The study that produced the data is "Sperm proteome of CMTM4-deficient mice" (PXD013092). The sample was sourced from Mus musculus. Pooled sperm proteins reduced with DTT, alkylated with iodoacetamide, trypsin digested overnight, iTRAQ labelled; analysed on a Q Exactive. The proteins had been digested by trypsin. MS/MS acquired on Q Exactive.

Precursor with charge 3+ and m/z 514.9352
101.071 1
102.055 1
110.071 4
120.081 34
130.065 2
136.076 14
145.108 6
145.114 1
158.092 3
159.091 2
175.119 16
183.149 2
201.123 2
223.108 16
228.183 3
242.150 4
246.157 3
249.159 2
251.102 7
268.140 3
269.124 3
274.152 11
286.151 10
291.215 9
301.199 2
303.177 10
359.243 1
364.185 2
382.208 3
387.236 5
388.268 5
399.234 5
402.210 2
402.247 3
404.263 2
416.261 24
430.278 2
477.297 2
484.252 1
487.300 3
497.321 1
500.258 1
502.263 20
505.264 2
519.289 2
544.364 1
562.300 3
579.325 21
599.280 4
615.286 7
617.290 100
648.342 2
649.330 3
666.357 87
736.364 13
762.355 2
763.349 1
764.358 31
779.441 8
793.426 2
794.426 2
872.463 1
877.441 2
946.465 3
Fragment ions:
m/z 101.071: imm(Q)
m/z 102.055: imm(E)
m/z 120.081: imm(F)
m/z 136.076: imm(Y)
m/z 145.108: cleaved tag
m/z 158.092: y_1-NH3
m/z 175.119: y_1
m/z 201.123: int(IS)
m/z 223.108: int(SY-CO)
m/z 242.150: int(LQ)
m/z 246.157: a_1
m/z 251.102: int(SY)
m/z 274.152: b_1
m/z 286.151: y_2-NH3
m/z 303.177: y_2
m/z 359.243: a_2
m/z 364.185: int(ISY)
m/z 387.236: b_2
m/z 399.234: y_3-NH3
m/z 416.261: y_3
m/z 484.252: b_3-H2O
m/z 502.263: b_3
m/z 562.300: y_4-NH3
m/z 579.325: y_4
m/z 599.280: b_4-H2O
m/z 617.290: b_4
m/z 648.342: y_5-H2O
m/z 649.330: y_5-NH3
m/z 666.357: y_5
m/z 736.364: a_5
m/z 764.358: b_5
m/z 779.441: y_6
m/z 877.441: b_6
m/z 946.465: b_7-H2O
Leading candidate: [+144.1021]-ELN[+0.9840]DFISYLQR
Certainty: near certain, 99%
PTMs: an iTRAQ 4-plex tag on the N-terminus and deamidation on N3
Elemental formula: C67[13C]3H107N16[15N]O22
Monoisotopic mass: 1541.7848 Da
Error: -0.6 ppm
Share of listed intensity explained: 86%
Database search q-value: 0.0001
Neutral mass: 1541.784 Da
Residues whose order the peaks leave open: none